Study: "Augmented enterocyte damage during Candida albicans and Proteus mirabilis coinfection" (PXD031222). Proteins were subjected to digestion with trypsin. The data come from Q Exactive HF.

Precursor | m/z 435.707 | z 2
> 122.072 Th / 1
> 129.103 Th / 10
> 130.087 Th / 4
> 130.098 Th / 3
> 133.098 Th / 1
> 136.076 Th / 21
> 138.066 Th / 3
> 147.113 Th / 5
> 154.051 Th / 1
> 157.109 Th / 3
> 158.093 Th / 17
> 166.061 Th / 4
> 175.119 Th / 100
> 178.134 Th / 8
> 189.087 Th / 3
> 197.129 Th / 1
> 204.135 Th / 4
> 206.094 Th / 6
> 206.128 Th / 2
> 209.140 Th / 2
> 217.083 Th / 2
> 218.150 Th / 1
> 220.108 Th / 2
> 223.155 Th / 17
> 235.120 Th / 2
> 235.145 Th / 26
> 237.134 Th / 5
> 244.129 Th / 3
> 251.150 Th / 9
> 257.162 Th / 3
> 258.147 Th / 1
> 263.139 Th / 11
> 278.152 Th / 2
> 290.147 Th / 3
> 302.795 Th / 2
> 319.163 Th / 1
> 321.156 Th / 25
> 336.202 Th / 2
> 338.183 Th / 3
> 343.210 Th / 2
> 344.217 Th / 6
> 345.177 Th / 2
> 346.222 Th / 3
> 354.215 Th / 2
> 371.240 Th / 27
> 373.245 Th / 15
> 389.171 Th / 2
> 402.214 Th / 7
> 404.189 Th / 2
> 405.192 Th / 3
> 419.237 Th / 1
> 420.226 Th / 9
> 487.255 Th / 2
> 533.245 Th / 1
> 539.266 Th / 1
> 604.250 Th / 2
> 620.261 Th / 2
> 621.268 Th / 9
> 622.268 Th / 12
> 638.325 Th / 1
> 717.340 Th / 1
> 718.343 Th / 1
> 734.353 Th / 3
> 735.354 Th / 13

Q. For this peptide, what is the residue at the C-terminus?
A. The residue is arginine (R).

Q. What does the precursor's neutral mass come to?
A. Take the m/z, subtract 1.00728, multiply what remains by 2, and you get 869.399 Da.

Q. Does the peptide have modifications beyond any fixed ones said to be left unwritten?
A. None to report.

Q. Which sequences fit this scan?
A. HLSENDR
Match probability: 98%

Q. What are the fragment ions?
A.
m/z 175.119: y1
m/z 290.147: y2
m/z 404.189: y3
m/z 620.261: y5
m/z 251.150: b2
m/z 338.183: b3
m/z 157.109: y1-18
m/z 158.093: y1-17
m/z 223.155: a2

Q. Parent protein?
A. Large ribosomal subunit assembly factor BipA (typA, B4EZC1, Proteus mirabilis), residues 591 to 597.

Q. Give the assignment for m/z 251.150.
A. The peak at m/z 251.150 is the ion b2, which here means the first 2 residues (HL), charge 1+.

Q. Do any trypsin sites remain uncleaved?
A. Zero.

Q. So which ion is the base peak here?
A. m/z: 175.119 | Ion: y1 | Description: the last residue (R), charge 1+